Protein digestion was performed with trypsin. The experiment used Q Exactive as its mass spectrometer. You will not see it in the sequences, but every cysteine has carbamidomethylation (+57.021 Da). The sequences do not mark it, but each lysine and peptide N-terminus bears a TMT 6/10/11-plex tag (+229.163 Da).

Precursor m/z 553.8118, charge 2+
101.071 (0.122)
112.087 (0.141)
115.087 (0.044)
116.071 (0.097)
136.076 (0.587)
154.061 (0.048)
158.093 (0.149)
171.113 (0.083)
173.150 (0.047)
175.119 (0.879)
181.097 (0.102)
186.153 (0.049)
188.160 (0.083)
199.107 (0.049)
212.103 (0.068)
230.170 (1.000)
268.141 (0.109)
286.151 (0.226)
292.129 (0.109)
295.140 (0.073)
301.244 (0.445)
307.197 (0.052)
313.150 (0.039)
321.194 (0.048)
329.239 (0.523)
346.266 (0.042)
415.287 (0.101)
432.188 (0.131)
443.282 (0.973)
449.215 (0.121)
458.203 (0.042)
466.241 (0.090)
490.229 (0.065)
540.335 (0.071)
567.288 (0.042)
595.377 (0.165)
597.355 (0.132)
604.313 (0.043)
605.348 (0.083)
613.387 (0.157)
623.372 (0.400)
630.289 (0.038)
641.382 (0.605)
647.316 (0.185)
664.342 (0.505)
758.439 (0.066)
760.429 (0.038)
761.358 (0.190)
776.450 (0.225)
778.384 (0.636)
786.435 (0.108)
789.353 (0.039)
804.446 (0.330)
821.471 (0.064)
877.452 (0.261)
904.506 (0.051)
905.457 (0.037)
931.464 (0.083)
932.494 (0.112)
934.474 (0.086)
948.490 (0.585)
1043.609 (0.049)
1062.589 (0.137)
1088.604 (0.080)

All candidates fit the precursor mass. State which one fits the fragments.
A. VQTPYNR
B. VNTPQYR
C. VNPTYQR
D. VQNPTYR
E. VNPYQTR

Answer: C
Matches (b and y ions) = 4 for A, 8 for B, 10 for C, 4 for D and 8 for E.

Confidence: 0.99
Fragment ions:
- 230.17: tag ion
- 443.28: b2
- 175.12: y1
- 778.38: y6
- 641.38: b4
- 136.08: Y immonium
- 329.24: b1
- 664.34: y5
- 301.24: a1
- 623.37: b4-H2O
- 804.45: b5
- 286.15: y2-NH3
- 776.45: a5
- 761.36: y6-NH3
- 647.32: y5-NH3
- 613.39: a4
- 158.09: y1-NH3
- 112.09: R-NH3 immonium
- 101.07: Q immonium
- 449.22: y3-NH3
- 292.13: int(YQ)
- 786.44: b5-H2O
- 181.10: int(PT-H2O)
- 415.29: a2
- 466.24: y3
- 171.11: int(PT-CO)
- 295.14: int(NPT-H2O)
- 540.34: b3
- 212.10: int(NP)
- 490.23: int(PTYQ)
- 199.11: int(PT)
- 567.29: y4
- 313.15: int(NPT)